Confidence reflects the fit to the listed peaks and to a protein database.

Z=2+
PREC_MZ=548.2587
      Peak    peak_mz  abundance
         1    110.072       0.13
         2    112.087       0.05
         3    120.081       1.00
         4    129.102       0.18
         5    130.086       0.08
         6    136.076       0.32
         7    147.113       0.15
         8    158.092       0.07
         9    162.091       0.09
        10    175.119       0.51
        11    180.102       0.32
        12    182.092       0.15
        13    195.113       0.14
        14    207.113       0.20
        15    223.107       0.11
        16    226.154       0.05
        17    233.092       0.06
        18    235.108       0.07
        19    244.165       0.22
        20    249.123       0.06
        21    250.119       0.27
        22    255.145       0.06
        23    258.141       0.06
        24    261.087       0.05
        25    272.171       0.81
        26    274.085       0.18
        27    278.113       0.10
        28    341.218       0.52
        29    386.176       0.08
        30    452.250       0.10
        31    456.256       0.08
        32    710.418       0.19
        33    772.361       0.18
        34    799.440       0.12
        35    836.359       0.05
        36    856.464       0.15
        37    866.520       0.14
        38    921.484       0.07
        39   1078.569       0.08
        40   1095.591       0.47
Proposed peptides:
  FSNYDQPPK | near certain
Mods: none; Elemental formula: C50H70N12O16; Calculated monoisotopic mass: 1094.5033 Da; Intensity explained: 37%; Cleavages seen: 4 of 8; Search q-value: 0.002; Organism: Spodoptera frugiperda; Cleavage: one end was not made by the enzyme; Order taken from the database: F1-S2, N3-Q6
Fragment annotation: imm. F = 120.081 | y1-H2O = 129.102 | y1-NH3 = 130.086 | imm. Y = 136.076 | y1 = 147.113 | a2 = 207.113 | y2-H2O = 226.154 | b2 = 235.108 | y2 = 244.165 | y3 = 341.218 | y4-NH3 = 452.250

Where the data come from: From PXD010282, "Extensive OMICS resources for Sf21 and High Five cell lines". Organisms in this study: Spodoptera frugiperda and Trichoplusia ni. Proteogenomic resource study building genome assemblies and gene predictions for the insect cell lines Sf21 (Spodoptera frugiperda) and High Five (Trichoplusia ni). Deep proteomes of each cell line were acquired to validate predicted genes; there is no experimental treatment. Conditions of this sample: strain: Sf21; material: cells; extract: tryptic peptides, high pH reversed-phase prefractionated; method: MaxQuant Andromeda peak list, HCD FTMS. The digesting enzyme was trypsin. Where isotope peaks gave a fragment's charge, it was converted to its singly charged m/z.